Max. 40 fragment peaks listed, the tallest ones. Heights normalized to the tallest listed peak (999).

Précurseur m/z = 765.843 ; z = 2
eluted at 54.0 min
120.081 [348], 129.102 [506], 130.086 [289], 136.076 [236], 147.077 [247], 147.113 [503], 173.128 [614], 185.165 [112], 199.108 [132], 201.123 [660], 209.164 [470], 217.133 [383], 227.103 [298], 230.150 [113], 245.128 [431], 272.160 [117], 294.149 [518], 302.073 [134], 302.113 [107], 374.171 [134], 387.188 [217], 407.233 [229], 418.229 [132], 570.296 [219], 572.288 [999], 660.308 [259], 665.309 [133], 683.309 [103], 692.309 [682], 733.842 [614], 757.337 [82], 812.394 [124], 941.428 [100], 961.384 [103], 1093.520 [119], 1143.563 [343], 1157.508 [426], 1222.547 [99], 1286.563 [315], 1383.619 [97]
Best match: FPESEENQYLM[+15.9949]K
Est. probability: 99%
Elemental formula: C67H99N15O24S | Monoisotopic mass: 1529.6708 Da | Backbone bonds with an ion: 9 of 11 | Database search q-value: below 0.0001 | Neutral mass: 1529.671 Da
Assigned peaks: immonium F (120.08), y1-H2O (129.10), y1-NH3 (130.09), immonium Y (136.08), y1 (147.11), internal-PE-CO (199.11), a2 (217.13), internal-PE (227.10), y2-CH4SO (230.15), b2 (245.13), y2 (294.15), b3 (374.17), y3 (407.23), y4 (570.30), y11-CH4SO++ (660.31), y11-H2O++ (683.31), y11++ (692.31), precursor-CH4SO++ (733.84), precursor-NH3++ (757.34), y6 (812.39), y7 (941.43), b8 (961.38), y9-CH4SO (1093.52), y9 (1157.51), y10 (1286.56), y11 (1383.62)

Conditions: Sample organism: Arabidopsis thaliana. Atlas of the proteome and phosphoproteome of 30 tissues of Arabidopsis thaliana Col-0, with protein complex profiling by size-exclusion chromatography in leaf, flower and root, and a seed protein chase experiment with cycloheximide or MG132 over 8 to 24 h. Each sample was deeply fractionated offline, so runs are fractions of samples. Conditions of this sample: strain: Columbia-0; genotype: wild type. The proteins were cleaved with trypsin. Instrument: Q Exactive HF, HCD.